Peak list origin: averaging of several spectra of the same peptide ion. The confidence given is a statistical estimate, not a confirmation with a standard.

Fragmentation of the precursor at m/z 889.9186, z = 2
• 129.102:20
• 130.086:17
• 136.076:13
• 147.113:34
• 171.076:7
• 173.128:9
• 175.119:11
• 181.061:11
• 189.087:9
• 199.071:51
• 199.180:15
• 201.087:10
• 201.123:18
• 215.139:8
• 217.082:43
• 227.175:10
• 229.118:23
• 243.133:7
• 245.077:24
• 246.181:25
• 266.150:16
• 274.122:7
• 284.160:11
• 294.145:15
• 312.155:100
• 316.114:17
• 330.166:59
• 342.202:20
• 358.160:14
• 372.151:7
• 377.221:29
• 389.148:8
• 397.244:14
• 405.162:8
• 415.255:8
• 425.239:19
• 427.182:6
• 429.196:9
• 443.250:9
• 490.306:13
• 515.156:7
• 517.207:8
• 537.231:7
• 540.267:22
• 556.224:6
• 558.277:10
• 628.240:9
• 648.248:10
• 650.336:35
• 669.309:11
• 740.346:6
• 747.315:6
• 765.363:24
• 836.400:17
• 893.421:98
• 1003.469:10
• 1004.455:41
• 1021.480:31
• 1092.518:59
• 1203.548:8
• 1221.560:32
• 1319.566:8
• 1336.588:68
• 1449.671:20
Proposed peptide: ESLLDEAQGADC[Carbamidomethyl]LMVK [99%]
Modified residues: carbamidomethylation on C12
Chemical formula: C73H123N19O28S2
Share of listed intensity explained: 87%
Bonds covered: 14 of 15
Source protein: Delta-aminolevulinic acid dehydratase (hemB, P0ACB2)
Position in protein: 232-247
Residues whose order the peaks leave open: E1-S2
Fragment annotation: 129.102 (y1-H2O), 130.086 (y1-NH3), 147.113 (y1), 173.128 (internal SL-CO), 189.087 (a2), 199.071 (b2-H2O), 199.180 (internal LL-CO), 201.087 (internal EA), 201.123 (internal SL), 217.082 (b2), 227.175 (internal LL), 229.118 (internal LD), 245.077 (internal DE), 246.181 (y2), 274.122 (internal C[Carbamidomethyl]L), 312.155 (b3-H2O), 316.114 (internal DEA), 330.166 (b3), 342.202 (internal LLD), 358.160 (internal LDE), 372.151 (internal QGAD), 377.221 (y3), 389.148 (internal DC[Carbamidomethyl]L), 405.162 (internal C[Carbamidomethyl]LM), 415.255 (a4), 425.239 (b4-H2O), 429.196 (internal LDEA), 443.250 (b4), 490.306 (y4), 540.267 (b5-H2O), 558.277 (b5), 650.336 (y5), 669.309 (b6-H2O), 740.346 (b7-H2O), 765.363 (y6), 836.400 (y7), 893.421 (y8), 1003.469 (y9-H2O), 1004.455 (y9-NH3), 1021.480 (y9), 1092.518 (y10), 1203.548 (y11-H2O), 1221.560 (y11), 1319.566 (y12-NH3), 1336.588 (y12), 1449.671 (y13)

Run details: The sample is from Escherichia coli. Dissociation method: HCD.